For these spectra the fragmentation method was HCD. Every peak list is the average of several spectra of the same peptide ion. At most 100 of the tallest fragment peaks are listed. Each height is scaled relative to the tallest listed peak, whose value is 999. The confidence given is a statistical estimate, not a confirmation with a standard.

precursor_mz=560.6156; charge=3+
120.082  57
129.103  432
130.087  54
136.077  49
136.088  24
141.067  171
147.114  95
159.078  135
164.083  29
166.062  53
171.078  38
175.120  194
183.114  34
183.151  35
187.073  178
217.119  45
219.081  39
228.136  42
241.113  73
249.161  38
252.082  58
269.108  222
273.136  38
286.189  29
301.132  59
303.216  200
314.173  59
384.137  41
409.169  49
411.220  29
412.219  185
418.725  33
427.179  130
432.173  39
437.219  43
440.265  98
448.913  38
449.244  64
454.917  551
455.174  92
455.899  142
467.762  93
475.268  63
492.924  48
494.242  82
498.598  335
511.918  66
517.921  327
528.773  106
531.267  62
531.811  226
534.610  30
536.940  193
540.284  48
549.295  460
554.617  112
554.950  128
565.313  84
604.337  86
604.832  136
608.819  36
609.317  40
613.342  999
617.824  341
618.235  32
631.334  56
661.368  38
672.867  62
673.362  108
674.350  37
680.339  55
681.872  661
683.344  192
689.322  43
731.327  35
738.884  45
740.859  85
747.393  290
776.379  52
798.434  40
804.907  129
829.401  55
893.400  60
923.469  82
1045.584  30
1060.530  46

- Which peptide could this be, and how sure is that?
  1) ADMHYIIRDFDRK: 99%

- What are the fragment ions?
  y9++ 613.342
y10++ 681.872
y10+++ 454.917
y1-H2O+ 129.103
y11+++ 498.598
y11++ 747.393
y8++ 531.811
internal-MH 269.108
y2+ 303.216
y12+++ 536.940
b2+ 187.073
y9-NH3++ 604.832
a2+ 159.078
a4+ 427.179
y12++ 804.907
prec-NH3+++ 554.950
prec-H2O+++ 554.617
y10-NH3++ 673.362
y1+ 147.114
b4+ 455.174
y9-H2O++ 604.337
y4+ 565.313
internal-MH-CO 241.113
y7++ 475.268
y10-H2O++ 672.867
internal-HY 301.132
F immonium 120.082
y5+ 680.339
y1-NH3+ 130.087
Y immonium 136.077
y11-NH3++ 738.884
b11++ 689.322
internal-DMH 384.137
internal-MHY 432.173
internal-HY-CO 273.136
b6+ 731.327
y6++ 418.725
b5+ 618.235
y8-NH3+ 1045.584
y2-NH3+ 286.189